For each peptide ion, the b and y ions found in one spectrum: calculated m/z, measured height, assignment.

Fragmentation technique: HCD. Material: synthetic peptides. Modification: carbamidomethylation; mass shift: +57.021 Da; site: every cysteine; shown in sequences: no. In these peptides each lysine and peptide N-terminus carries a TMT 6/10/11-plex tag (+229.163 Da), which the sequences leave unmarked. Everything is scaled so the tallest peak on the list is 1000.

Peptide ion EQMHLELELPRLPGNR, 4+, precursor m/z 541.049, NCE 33
<175.119, 90> y1,<222.122, 20> y4(2+),<359.213, 40> b1,
<378.189, 680> b4(2+),<405.241, 100> y7(2+),<434.731, 170> b5(2+),
<443.236, 100> y4,<461.783, 270> y8(2+),<487.271, 300> b2,
<499.252, 300> b6(2+),<515.295, 170> y13(3+),<526.304, 180> y9(2+),
<535.959, 60> b11(3+),<555.794, 100> b7(2+),<556.320, 80> y5,
<573.654, 20> b12(3+),<582.846, 420> y10(2+),<618.312, 570> b3,
<620.316, 250> b8(2+),<647.367, 940> y11(2+),<676.858, 50> b9(2+),
<703.909, 1000> y12(2+),<755.371, 130> b4,<772.439, 140> y13(2+),
<868.455, 10> b5

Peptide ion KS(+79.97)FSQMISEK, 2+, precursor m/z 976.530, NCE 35
<376.276, 1000> y1,<505.318, 320> y2,<587.428, 650> b1,
<592.350, 780> y3,<705.434, 290> y4,<836.475, 210> y5,
<964.534, 120> y6,<1051.566, 160> y7,<1198.634, 230> y8

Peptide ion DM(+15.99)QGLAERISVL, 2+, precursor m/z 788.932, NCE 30
<231.170, 100> y2,<318.202, 40> y3,<345.197, 1000> b1,
<431.286, 50> y4,<492.233, 110> b2,<573.792, 450> b8(2+),
<587.388, 350> y5,<616.837, 40> y11(2+),<620.291, 130> b3,
<630.334, 170> b9(2+),<673.850, 290> b10(2+),<716.430, 90> y6,
<723.385, 840> b11(2+),<787.467, 190> y7,<790.397, 260> b5,
<861.434, 170> b6,<900.551, 80> y8,<957.573, 210> y9,
<990.476, 210> b7,<1085.631, 140> y10,<1232.667, 220> y11

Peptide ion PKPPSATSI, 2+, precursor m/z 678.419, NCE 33
<132.102, 30> y1,<219.134, 140> y2,<320.182, 40> y3,
<483.313, 350> b5(2+),<518.831, 620> b6(2+),<569.355, 1000> b7(2+),
<575.304, 30> y6,<612.871, 920> b8(2+),<672.356, 850> y7,
<684.481, 660> b2,<965.618, 20> b5,<1029.614, 20> y8,
<1036.656, 60> b6,<1137.703, 30> b7

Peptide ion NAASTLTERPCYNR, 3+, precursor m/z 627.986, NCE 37
<175.119, 805> y1,<344.213, 305> b1,<355.158, 98> y5(2+),
<415.250, 305> b2,<433.208, 342> y6(2+),<452.225, 61> y3,
<486.287, 305> b3,<497.730, 73> y7(2+),<573.319, 415> b4,
<587.325, 305> b9(2+),<604.796, 98> y9(2+),<674.367, 524> b5,
<698.836, 73> y11(2+),<709.309, 1000> y5,<715.867, 171> b11(2+),
<734.354, 183> y12(2+),<769.873, 195> y13(2+),<787.451, 219> b6,
<797.398, 98> b12(2+),<854.420, 463> b13(2+),<865.410, 73> y6,
<888.499, 98> b7,<1017.541, 61> b8